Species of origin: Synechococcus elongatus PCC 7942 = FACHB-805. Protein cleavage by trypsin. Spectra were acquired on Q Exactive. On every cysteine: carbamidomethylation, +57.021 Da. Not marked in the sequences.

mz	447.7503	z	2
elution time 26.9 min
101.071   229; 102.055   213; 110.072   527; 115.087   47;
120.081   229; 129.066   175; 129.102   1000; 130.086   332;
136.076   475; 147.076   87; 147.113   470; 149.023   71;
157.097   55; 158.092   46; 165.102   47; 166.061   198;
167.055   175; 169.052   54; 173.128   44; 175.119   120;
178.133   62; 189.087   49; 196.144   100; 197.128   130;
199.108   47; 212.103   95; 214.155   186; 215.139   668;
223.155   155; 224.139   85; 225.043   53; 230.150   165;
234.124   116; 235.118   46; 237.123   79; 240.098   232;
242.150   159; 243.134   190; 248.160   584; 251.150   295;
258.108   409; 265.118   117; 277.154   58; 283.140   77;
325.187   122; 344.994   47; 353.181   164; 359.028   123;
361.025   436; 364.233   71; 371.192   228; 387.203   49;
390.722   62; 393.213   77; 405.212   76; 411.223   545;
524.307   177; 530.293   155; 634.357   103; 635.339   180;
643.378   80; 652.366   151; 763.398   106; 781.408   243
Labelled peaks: y1 +K 147.113, y2 +T 248.160, y3 +Y 411.223, y4 +I 524.307, y5 +Q 652.366, y6 +E 781.408, b2 +IE 243.134, b3 +Q 371.192, y1-18 129.102, y1-17 130.086, y2-18 230.150, y3-18 393.213, y5-18 634.357, y5-17 635.339, y6-18 763.398, b3-18 353.181, a2 215.139, int. QI-28 214.155, int. YT-28 237.123, int. EQ-18 240.098, int. QI 242.150, int. EQ 258.108, int. YT 265.118, int. IY 277.154, int. QIY 405.212, imm. Q 101.071, imm. E 102.055, imm. Y 136.076
Proposed sequence: IEQIYTK, high
Modifications: none | Formula: C41H67N9O13 | Precursor error: +0.2 ppm | Share of listed intensity explained: 64% | Source protein: thioredoxin-dependent peroxiredoxin (Synpcc7942_1806, Q31M83) | Position in protein: 131-137 | Taxon: Synechococcus elongatus